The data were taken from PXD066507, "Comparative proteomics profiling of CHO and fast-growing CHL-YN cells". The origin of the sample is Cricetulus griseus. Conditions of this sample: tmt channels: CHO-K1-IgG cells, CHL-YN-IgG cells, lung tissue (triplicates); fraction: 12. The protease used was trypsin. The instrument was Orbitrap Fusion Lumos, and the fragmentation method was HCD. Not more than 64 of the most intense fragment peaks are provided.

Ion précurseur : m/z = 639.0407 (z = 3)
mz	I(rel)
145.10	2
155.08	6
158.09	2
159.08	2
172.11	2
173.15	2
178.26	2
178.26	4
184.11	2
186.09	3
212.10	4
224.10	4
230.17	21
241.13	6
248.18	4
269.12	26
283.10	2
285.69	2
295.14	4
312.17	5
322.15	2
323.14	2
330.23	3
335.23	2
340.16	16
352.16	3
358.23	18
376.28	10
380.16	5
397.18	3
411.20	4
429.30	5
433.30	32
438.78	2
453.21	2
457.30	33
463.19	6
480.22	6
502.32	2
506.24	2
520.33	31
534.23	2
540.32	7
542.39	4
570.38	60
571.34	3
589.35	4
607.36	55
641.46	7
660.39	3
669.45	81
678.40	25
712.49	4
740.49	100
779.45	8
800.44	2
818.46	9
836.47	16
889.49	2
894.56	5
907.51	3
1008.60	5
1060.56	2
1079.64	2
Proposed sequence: [TMT6plex]-QVLVAPGNAGTASSGK[TMT6plex] 0.99
Modified residues: a TMT 6/10/11-plex tag on the N-terminus and a TMT 6/10/11-plex tag on K16; Molecular formula: C77[13C]8H145N21[15N]2O26; Calculated mass: 1914.0940 Da; Backbone bonds with an ion: 14 of 15; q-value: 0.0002; Observed mass: 1914.100 Da; Order not fixed by the main ion series: P6-G7
Peak annotations: [(376.28, "y1 +K[TMT6plex]"), (433.30, "y2 +G"), (520.33, "y3 +S"), (607.36, "y4 +S"), (678.40, "y5 +A"), (779.45, "y6 +T"), (836.47, "y7 +G"), (907.51, "y8 +A"), (358.23, "b1 +[TMT6plex]-Q"), (457.30, "b2 +V"), (570.38, "b3 +L"), (669.45, "b4 +V"), (740.49, "b5 +A"), (894.56, "b7 +PG"), (1008.60, "b8 +N"), (1079.64, "b9 +A"), (502.32, "y3-H2O"), (589.35, "y4-H2O"), (660.39, "y5-H2O"), (818.46, "y7-H2O"), (889.49, "y8-H2O"), (1060.56, "y10-H2O"), (330.23, "a1"), (429.30, "a2"), (542.39, "a3"), (641.46, "a4"), (712.49, "a5"), (155.08, "internal-PG"), (158.09, "internal-NA-CO"), (159.08, "internal-GT"), (186.09, "internal-NA"), (269.12, "internal-PGN"), (340.16, "internal-APGN"), (397.18, "internal-PGNAG"), (230.17, "intact tag")]